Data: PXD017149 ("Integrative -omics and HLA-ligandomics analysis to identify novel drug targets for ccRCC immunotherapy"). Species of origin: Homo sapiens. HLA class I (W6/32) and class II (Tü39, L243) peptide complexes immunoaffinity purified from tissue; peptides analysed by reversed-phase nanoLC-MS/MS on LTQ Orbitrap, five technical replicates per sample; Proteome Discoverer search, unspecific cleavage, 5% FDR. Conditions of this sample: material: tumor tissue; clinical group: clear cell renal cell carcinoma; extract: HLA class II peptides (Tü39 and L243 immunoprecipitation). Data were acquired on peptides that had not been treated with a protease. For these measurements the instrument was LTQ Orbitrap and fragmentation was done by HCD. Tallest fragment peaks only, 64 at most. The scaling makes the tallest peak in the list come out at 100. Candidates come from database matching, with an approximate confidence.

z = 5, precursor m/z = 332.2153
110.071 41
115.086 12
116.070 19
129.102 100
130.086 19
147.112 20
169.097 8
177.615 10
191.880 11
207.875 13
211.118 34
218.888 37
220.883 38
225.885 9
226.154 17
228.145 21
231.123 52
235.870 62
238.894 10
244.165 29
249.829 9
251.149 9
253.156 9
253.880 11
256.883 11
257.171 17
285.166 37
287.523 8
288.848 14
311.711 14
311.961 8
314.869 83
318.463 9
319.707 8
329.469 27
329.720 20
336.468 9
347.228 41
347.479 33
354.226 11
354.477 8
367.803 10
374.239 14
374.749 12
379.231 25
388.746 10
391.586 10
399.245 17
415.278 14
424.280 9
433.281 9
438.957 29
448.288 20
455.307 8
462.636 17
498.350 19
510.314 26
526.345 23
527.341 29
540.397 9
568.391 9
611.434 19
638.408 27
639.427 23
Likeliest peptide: ARGPKKHLKRVAAPK
Confidence in the match: 99%
Close rivals: n/a
Calculated mass: 1656.0424 Da; Error: -1.4 ppm; Matched intensity: 35%; Bonds covered: 9 of 14; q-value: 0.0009; Observed mass: 1656.040 Da
Peak assignments: 110.071 [imm(H)] | 129.102 [y1-H2O+] | 130.086 [y1-NH3+] | 147.112 [y1+] | 211.118 [b2-NH3+] | 226.154 [y2-H2O+] | 228.145 [b2+] | 244.165 [y2+] | 257.171 [y7+++] | 285.166 [b3+] | 319.707 [b6++] | 379.231 [b7-H2O++] | 391.586 [b10+++] | 433.281 [y8-NH3++] | 448.288 [b12+++] | 455.307 [internal-KRVA] | 510.314 [b5+] | 638.408 [b6+]